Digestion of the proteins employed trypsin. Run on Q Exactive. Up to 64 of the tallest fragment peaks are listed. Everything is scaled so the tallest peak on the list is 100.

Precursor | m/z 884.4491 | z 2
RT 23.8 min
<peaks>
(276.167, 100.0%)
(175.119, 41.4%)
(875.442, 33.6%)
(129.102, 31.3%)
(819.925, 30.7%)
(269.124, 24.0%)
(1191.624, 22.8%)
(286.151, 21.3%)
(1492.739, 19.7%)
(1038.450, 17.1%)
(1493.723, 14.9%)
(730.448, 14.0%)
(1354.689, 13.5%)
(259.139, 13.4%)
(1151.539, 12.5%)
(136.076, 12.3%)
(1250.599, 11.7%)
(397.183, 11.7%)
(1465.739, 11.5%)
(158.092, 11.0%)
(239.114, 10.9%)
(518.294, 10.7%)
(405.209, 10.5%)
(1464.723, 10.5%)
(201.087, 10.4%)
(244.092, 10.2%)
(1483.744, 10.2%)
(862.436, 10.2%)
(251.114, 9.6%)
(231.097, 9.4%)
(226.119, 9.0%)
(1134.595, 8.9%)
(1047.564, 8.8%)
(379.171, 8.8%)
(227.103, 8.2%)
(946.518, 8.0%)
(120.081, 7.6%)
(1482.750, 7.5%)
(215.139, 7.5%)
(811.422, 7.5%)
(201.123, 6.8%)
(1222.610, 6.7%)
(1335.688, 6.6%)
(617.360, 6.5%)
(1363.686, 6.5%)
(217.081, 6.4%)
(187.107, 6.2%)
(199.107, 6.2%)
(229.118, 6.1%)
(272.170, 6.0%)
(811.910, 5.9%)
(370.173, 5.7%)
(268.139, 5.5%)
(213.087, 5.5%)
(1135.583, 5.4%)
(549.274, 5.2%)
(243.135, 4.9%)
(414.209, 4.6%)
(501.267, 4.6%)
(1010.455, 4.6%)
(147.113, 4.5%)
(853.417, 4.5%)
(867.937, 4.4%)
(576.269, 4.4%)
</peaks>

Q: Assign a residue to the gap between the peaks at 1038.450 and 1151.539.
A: Peak-to-peak difference 113.089; matches leucine or isoleucine (L/I), residue mass 113.084.

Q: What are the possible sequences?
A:
1. ERQYGSTSELVIETR (confidence 99%)

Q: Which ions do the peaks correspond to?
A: y1 +R (175.119), y2 +T (276.167), y3 +E (405.209), y4 +I (518.294), y5 +V (617.360), y6 +L (730.448), y8 +SE (946.518), y9 +T (1047.564), y10 +S (1134.595), y11 +G (1191.624), y12 +Y (1354.689), y13 +Q (1482.750), y14++ +R (819.925), b2 +ER (286.151), b3 +Q (414.209), b9 (1038.450), b10 +L (1151.539), b10++ (576.269), b11 +V (1250.599), b12 +I (1363.686), b13 +E (1492.739), y1-NH3 (158.092), y2-NH3 (259.139), y4-NH3 (501.267), y13-H2O (1464.723), y14-NH3++ (811.422), b2-H2O (268.139), b2-NH3 (269.124), b3-NH3 (397.183), a9 (1010.455), a11 (1222.610), a12 (1335.688), prec-H2O++ (875.442), ET-H2O internal (213.087), EL-CO internal (215.139), SE internal (217.081), ET internal (231.097), EL internal (243.135), imm(Y) (136.076), y13-H2O iso1 (1465.739), y13 iso1 (1483.744)

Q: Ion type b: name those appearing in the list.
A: b2, b3, b9, b10, b11, b12 and b13.

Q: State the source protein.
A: Nephrocystin 3-like N-terminal domain-containing protein (CC77DRAFT_972484, A0A177D8A3, Alternaria alternata), residues 1071 to 1085; number of other genes with the same peptide: 1.

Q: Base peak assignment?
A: For m/z 276.167, the assignment is y2: the last 2 residues (TR), charge 1+.